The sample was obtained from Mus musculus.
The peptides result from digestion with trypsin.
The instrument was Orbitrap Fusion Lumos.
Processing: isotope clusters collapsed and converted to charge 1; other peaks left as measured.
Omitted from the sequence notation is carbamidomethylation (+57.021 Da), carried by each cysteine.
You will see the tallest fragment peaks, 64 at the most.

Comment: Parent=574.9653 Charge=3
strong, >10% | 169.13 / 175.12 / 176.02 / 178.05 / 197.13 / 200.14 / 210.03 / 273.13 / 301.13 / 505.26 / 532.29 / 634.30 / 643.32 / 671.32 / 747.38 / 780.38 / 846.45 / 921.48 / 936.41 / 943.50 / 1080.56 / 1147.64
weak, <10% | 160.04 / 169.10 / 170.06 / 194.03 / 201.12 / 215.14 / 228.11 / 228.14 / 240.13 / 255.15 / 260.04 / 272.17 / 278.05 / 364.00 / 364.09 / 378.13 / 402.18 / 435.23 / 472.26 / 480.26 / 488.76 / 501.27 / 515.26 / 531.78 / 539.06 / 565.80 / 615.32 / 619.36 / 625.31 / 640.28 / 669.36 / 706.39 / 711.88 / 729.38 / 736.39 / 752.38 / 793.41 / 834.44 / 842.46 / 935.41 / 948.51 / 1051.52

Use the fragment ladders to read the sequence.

The 3+ precursor at m/z 574.9653 corresponds to a neutral mass of 1721.874 Da.

y fragments, read from the C-terminus, starting with one water and one proton (19.018):
y1 175.12: +156.10 = R
y 505.26: +330.14 = unidentified residues
y 634.30: +129.04 = E
y 747.38: +113.08 = L/I
y 846.45: +99.07 = V
y 943.50: +97.05 = P
y 1080.56: +137.06 = H
From the last y ion to the whole peptide (MH+): 642.32 = unidentified residues

For the b series, read from the N-terminus and start from a proton (1.007):
b2 301.13: +300.12 = maybe H + Y, or N + W; order not shown
b3 402.18: +101.05 = T
b4 515.26: +113.08 = L/I
b5 643.32: +128.06 = Q
b6 780.38: +137.06 = H

So far the sequence reads (300.12 Da)TLQHPVLE(330.14 Da)R, with masses in place of the unread parts. L is written for L/I.

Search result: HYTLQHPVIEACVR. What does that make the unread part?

HY accounts for the 300.12 gap (calc. 300.122).
AC(cam)V accounts for the 330.14 gap (calc. 330.136).
Total: 1721.867 Da calculated, 1721.874 Da from the precursor.

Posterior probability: 99%
Marked peaks: 943.50 y8 | 747.38 y6 | 643.32 b5 | 780.38 b6 | 634.30 y5 | 846.45 y7 | 301.13 b2 | 1080.56 y9 | 169.13 int. PV-CO | 505.26 y4 | 273.13 a2 | 197.13 int. PV | 175.12 y1 | 752.38 a6 | 472.26 y8++ | 615.32 a5 | 515.26 b4 | 711.88 y12++ | 488.76 b8++ | 531.78 y9-H2O++ | 625.31 b5-H2O | 793.41 y13++ | 402.18 b3 | 215.14 int. TL | 480.26 int. TLQH | 729.38 y6-H2O